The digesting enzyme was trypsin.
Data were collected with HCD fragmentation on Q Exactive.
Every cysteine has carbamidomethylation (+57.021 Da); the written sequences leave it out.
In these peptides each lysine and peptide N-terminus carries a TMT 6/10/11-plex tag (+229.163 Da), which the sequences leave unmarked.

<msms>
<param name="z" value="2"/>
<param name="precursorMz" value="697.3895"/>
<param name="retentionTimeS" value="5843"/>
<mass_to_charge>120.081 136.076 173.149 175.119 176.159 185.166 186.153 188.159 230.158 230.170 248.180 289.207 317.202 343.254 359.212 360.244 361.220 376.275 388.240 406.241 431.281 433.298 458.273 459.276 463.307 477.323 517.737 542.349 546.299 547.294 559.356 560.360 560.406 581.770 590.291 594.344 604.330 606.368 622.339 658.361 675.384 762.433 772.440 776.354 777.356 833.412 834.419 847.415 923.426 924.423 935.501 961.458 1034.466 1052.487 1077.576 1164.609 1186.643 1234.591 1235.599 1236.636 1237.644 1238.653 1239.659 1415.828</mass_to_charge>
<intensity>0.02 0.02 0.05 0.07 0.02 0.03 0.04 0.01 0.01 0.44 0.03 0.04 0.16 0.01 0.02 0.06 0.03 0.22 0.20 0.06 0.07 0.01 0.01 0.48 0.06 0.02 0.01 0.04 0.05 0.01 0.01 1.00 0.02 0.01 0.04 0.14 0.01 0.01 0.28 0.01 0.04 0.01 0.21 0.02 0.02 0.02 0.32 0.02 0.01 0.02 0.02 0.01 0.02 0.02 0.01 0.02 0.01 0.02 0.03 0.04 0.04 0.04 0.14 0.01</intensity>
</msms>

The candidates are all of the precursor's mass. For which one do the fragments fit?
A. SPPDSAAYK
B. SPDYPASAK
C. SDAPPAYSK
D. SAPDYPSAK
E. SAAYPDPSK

SAAYPDPSK, choice E. b and y ions with a match: 3 for A, 3 for B, 4 for C, 4 for D and 12 for E.

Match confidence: 99%
Fragment annotation:
  560.360 y3
  459.276 b3
  230.170 whole tag
  834.419 b6
  622.339 b4
  376.275 y1
  772.440 y5
  388.240 b2
  317.202 b1
  594.344 a4
  431.281 a3
  360.244 a2
  463.307 y2
  542.349 y3-H2O
  675.384 y4
  289.207 a1
  935.501 y6
  136.076 immonium Y
  1077.576 y8
  658.361 y4-NH3
  604.330 b4-H2O